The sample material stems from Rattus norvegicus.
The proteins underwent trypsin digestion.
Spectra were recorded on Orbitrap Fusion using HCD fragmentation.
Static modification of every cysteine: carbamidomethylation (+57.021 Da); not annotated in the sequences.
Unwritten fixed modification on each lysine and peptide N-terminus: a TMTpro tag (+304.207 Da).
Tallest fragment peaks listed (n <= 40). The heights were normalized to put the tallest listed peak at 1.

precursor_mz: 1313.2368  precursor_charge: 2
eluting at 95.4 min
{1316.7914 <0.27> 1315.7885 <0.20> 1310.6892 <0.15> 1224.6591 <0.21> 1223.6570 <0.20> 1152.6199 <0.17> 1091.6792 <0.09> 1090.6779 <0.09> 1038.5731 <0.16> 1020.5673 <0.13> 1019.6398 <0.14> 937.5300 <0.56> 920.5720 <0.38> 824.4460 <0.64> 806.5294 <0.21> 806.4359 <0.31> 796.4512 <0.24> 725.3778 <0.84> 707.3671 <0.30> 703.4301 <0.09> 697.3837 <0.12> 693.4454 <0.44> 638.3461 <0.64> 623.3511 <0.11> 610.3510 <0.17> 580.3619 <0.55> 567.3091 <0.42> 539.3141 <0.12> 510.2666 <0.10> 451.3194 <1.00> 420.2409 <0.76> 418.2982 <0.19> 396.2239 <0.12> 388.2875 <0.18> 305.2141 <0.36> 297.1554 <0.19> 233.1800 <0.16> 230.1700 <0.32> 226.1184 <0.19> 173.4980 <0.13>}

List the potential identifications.
DFASVLTNASPQAVNLLEK (confidence 0.99)

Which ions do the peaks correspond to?
451.3194 y1 | 580.3619 y2 | 693.4454 y3 | 806.5294 y4 | 920.5720 y5 | 1019.6398 y6 | 1090.6779 y7 | 1315.7885 y9 | 420.2409 b1 | 567.3091 b2 | 638.3461 b3 | 725.3778 b4 | 824.4460 b5 | 937.5300 b6 | 1038.5731 b7 | 1152.6199 b8 | 1223.6570 b9 | 1310.6892 b10 | 707.3671 b4-H2O | 806.4359 b5-H2O | 1020.5673 b7-H2O | 539.3141 a2 | 610.3510 a3 | 697.3837 a4 | 796.4512 a5 | 226.1184 PQ internal | 297.1554 PQA internal | 396.2239 PQAV internal | 510.2666 PQAVN internal | 623.3511 PQAVNL internal | 305.2141 whole tag | 1091.6792 y7 M+1 | 1224.6591 b9 M+1 | 1316.7914 y9 M+1

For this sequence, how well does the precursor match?
Referenced to the computed m/z of 1313.2408, the error is -3.1 ppm.

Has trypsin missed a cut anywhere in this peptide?
There are none.

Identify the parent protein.
Mitogen-activated protein kinase 12 (Mapk12, Q63538), residues 272 to 290.

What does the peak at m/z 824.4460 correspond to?
That's b5 at m/z 824.4460, in other words the first 5 residues (DFASV), charge 1+.